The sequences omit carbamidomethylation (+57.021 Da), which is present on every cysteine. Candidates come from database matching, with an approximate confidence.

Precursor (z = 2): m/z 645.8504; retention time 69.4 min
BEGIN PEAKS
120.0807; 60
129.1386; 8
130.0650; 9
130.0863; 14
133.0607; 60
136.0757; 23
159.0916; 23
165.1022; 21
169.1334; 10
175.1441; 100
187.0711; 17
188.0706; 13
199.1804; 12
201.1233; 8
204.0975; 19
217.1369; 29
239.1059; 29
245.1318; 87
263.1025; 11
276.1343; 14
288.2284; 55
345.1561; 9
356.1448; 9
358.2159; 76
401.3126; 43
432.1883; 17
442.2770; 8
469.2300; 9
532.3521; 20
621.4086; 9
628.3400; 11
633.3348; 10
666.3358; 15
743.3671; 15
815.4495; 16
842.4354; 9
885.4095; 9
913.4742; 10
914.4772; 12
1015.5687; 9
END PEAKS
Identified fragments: {"F immonium": 120.0807, "y1-NH3": 130.0863, "b2": 276.1343, "b3-H2O": 345.1561, "y7": 815.4495, "y9": 1015.5687}
Assignment: FQSLPEEILSK
ID confidence: 40%
Other contenders: anything else [60%]
Precursor neutral mass: 1289.686 Da

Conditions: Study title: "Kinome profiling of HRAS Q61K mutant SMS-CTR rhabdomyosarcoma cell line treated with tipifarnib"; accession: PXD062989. Species sampled: Homo sapiens. Sample details: strain: SMS-CTR; material: rhabdomyosarcoma cell line; genotype: HRAS Q61K mutant; extract: multiplexed kinase inhibitor bead enrichment. Protease: trypsin. Run on Q Exactive HF, fragmented with HCD.